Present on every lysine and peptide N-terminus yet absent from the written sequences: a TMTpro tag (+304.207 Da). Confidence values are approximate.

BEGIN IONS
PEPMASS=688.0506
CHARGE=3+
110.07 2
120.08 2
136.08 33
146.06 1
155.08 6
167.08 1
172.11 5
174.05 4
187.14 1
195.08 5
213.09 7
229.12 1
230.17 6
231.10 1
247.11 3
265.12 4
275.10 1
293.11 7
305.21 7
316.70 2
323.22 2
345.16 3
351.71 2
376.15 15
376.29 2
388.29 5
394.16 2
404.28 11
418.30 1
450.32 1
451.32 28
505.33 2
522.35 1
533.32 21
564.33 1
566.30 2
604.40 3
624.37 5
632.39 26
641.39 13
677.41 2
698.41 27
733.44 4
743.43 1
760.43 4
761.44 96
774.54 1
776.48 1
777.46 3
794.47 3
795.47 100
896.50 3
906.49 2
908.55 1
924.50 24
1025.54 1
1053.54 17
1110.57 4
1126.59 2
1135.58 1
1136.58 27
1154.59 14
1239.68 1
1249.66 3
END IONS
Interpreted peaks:
| m/z | ion |
|---|---|
| 451.32 | y1 +K |
| 641.39 | y2 +W[+3.9949] |
| 698.41 | y3 +G |
| 795.47 | y4 +P |
| 908.55 | y5 +L |
| 404.28 | b1 +V |
| 533.32 | b2 +E |
| 632.39 | b3 +V |
| 761.44 | b4 +E |
| 924.50 | b5 +Y |
| 1053.54 | b6 +E |
| 1154.59 | b7 +T |
| 624.37 | y2-17 |
| 777.46 | y4-18 |
| 743.43 | b4-18 |
| 906.49 | b5-18 |
| 1136.58 | b7-18 |
| 1249.66 | b8-18 |
| 376.29 | a1 |
| 505.33 | a2 |
| 604.40 | a3 |
| 733.44 | a4 |
| 896.50 | a5 |
| 1025.54 | a6 |
| 1126.59 | a7 |
| 155.08 | int PG |
| 213.09 | int ET-18 |
| 229.12 | int EV |
| 231.10 | int ET |
| 265.12 | int EY-28 |
| 275.10 | int EY-18 |
| 293.11 | int EY |
| 345.16 | int PGW[+3.9949] |
| 376.15 | int YET-18 |
| 394.16 | int YET |
| 136.08 | immonium Y |
| 305.21 | intact tag |
Sequence: VEVEYETLPGW[+3.9949]K [90%]
Modifications: oxidation to kynurenine on W11
Formula: C83[13C]14H150N16[15N]4O28
Precursor mass error: +1.0 ppm
Share of listed intensity explained: 89%
Bonds covered: 11 of 11
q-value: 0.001

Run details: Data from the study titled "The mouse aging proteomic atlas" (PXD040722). The specimen is from Mus musculus. The sample: strain: C57BL/6J; genotype: wild type; mixed in run: ages 6, 15, 24 and 30 months. Digest: trypsin. Instrument used: Orbitrap Fusion Lumos.